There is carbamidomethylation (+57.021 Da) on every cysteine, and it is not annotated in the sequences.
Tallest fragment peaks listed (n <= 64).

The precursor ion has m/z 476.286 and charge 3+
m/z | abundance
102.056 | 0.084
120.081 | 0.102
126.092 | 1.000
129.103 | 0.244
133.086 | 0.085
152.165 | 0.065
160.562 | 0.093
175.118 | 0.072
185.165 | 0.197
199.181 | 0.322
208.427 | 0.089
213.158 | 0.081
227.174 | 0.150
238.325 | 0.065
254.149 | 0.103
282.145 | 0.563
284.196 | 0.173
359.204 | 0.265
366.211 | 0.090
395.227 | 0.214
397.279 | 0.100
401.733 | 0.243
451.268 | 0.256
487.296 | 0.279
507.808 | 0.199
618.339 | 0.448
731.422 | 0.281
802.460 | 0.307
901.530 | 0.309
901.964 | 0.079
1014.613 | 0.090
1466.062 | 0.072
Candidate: EK[+42.0106]LIVALMKPSR
Certainty: firm
Modified residues: acetylation on K2
Calculated mass: 1425.8378 Da
Share of listed intensity explained: 85%
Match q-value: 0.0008
Species: Homo sapiens
Order taken from the database: E1-L3, P10-S11
Labelled peaks: 102.06 = a1; 126.09 = immonium K(ac)-NH3; 175.12 = y1; 185.17 = int(IV-CO); 199.18 = int(LI-CO); 213.16 = int(IV); 227.17 = int(LI); 282.15 = b2-H2O; 284.20 = int(K[+42.0106]L); 359.20 = y3; 366.21 = y6^2; 395.23 = b3-H2O; 397.28 = int(K[+42.0106]LI); 401.73 = y7^2; 451.27 = y8^2; 487.30 = y4; 507.81 = y9^2; 618.34 = y5; 731.42 = y6; 802.46 = y7; 901.53 = y8; 1014.61 = y9

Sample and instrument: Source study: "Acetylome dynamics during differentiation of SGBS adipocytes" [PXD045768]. The sample originates from Homo sapiens. Sample details: strain: SGBS; material: differentiating adipocytes (cells); treatment: adipogenic differentiation; extract: acetyl-lysine immunoaffinity enriched peptides. Digestion: trypsin. Instrument = Q Exactive HF.